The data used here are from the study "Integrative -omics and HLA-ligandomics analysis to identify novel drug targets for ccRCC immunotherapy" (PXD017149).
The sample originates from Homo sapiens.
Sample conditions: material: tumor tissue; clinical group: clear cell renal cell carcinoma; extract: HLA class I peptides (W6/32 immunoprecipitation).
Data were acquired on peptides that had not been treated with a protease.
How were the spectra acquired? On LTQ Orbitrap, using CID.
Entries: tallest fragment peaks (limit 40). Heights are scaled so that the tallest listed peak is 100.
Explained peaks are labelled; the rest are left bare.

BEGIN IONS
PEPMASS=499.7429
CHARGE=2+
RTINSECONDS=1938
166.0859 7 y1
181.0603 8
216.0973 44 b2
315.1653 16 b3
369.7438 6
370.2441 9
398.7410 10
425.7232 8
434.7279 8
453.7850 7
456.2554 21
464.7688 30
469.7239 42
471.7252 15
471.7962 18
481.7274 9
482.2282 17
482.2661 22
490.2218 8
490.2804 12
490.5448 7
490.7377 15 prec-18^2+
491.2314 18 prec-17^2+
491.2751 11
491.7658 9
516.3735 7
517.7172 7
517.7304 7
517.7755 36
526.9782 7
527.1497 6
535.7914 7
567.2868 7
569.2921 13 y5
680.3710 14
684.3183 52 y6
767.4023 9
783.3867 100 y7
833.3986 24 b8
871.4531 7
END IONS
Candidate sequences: {"SQVDSKSTF": "99%"}
Formula: C42H67N11O17; Theoretical neutral mass: 997.4716 Da; Matched intensity: 42%; Bonds covered: 4 of 8; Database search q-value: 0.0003; Taxon: Homo sapiens; Order not shown by the fragments: S1-Q2, S5-T8